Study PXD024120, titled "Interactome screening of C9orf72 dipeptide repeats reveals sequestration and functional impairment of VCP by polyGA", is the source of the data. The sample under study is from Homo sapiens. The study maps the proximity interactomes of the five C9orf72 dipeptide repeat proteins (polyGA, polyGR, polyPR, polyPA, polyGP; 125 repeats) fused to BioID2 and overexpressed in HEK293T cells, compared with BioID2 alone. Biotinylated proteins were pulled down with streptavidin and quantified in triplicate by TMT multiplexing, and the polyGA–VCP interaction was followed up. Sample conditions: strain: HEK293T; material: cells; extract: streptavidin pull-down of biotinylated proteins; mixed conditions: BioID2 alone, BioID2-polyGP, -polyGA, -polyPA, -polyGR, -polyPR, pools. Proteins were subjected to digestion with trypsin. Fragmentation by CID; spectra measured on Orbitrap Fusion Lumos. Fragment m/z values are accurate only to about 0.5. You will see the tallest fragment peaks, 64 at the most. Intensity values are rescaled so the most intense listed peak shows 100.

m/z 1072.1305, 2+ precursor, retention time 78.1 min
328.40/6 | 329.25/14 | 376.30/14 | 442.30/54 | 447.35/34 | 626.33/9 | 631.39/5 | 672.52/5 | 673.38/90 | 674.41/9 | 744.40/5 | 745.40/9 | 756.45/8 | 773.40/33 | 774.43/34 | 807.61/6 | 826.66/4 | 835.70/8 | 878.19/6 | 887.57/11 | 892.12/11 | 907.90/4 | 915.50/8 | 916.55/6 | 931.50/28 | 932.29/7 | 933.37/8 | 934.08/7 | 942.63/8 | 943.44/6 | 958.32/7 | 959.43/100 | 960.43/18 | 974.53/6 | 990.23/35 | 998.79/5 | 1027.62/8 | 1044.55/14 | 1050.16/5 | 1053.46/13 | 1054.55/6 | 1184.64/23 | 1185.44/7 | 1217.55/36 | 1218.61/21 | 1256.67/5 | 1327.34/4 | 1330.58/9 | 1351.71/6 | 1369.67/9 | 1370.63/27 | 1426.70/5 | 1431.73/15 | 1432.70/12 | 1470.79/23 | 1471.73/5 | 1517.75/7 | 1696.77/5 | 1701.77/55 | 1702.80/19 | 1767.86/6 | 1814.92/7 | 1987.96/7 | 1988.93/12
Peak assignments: y1 at 376.30, y2 at 447.35, y4 at 673.38, y5 at 774.43, y6 at 887.57, y7 at 974.53, y9 at 1184.64, y10 at 1370.63, y11 at 1517.75, y13 at 1701.77, y14 at 1814.92, y14²⁺ at 907.90, b1 at 329.25, b2 at 442.30, b4 at 626.33, b5 at 773.40, b6 at 959.43, b9 at 1256.67, b10 at 1369.67, b11 at 1470.79, b14 at 1767.86, b10-H2O at 1351.71, a5 at 745.40, a6 at 931.50, a7 at 1044.55, y4 iso1 at 674.41, b6 iso1 at 960.43, b11 iso1 at 1471.73, y13 iso1 at 1702.80
Best match: [TMT6plex]-VLPSFWIPSLTPEAK[TMT6plex] [0.99]
PTMs: a TMT 6/10/11-plex tag on the N-terminus and a TMT 6/10/11-plex tag on K15
Molecular formula: C98[13C]8H165N19[15N]2O25
Calculated mass: 2142.2495 Da
From protein: Nitric oxide synthase-interacting protein (NOSIP, Q9Y314)
Neutral mass: 2142.246 Da